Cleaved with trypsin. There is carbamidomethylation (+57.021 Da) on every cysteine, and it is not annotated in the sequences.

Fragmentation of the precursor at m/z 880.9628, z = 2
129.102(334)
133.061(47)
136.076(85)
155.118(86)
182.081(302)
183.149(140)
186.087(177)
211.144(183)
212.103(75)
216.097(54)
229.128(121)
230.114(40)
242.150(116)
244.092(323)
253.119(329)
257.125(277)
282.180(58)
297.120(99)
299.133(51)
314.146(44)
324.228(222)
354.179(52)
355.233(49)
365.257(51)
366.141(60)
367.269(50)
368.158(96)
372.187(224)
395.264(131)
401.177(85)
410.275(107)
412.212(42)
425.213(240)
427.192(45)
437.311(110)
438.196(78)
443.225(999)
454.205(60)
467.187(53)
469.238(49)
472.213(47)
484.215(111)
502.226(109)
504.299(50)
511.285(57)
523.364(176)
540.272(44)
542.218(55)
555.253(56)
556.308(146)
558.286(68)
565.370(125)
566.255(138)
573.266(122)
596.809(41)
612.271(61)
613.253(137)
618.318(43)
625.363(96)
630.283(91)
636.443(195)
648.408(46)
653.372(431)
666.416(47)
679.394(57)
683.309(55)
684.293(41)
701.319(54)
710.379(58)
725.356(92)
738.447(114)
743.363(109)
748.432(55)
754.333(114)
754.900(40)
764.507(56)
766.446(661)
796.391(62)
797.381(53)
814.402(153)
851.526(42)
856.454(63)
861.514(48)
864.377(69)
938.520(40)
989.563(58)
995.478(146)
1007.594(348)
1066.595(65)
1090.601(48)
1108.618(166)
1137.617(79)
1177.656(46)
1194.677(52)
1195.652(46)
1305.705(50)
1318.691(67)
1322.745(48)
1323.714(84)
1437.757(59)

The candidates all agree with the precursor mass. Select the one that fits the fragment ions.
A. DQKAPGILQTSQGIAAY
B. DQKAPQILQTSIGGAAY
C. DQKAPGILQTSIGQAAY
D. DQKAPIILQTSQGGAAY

D = DQKAPIILQTSQGGAAY.

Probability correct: 99%
Assigned peaks: 136.076 = imm(Y), 182.081 = y1+, 183.149 = internal PI-CO, 186.087 = internal QG, 211.144 = internal PI, 212.103 = internal QT-H2O, 216.097 = a2+, 230.114 = internal QT, 242.150 = internal LQ, 244.092 = b2+, 253.119 = y2+, 257.125 = internal GGAA, 282.180 = internal API, 314.146 = internal QGGA, 324.228 = internal PII, 354.179 = b3-H2O+, 355.233 = internal ILQ, 372.187 = b3+, 395.264 = internal APII, 410.275 = internal KAPI, 425.213 = b4-H2O+, 437.311 = internal PIIL, 438.196 = y5+, 443.225 = b4+, 504.299 = b9++, 540.272 = b5+, 565.370 = internal PIILQ, 566.255 = y6+, 625.363 = a6+, 653.372 = b6+, 666.416 = internal PIILQT, 710.379 = b14-H2O++, 738.447 = a7+, 748.432 = b7-H2O+, 754.333 = y8+, 754.900 = b15++, 766.446 = b7+, 861.514 = b8-H2O+, 864.377 = y9-H2O+, 989.563 = b9-H2O+, 995.478 = y10+, 1007.594 = b9+, 1108.618 = b10+, 1177.656 = b11-H2O+, 1195.652 = b11+, 1305.705 = b12-H2O+, 1318.691 = y13+, 1323.714 = b12+, 1437.757 = b14+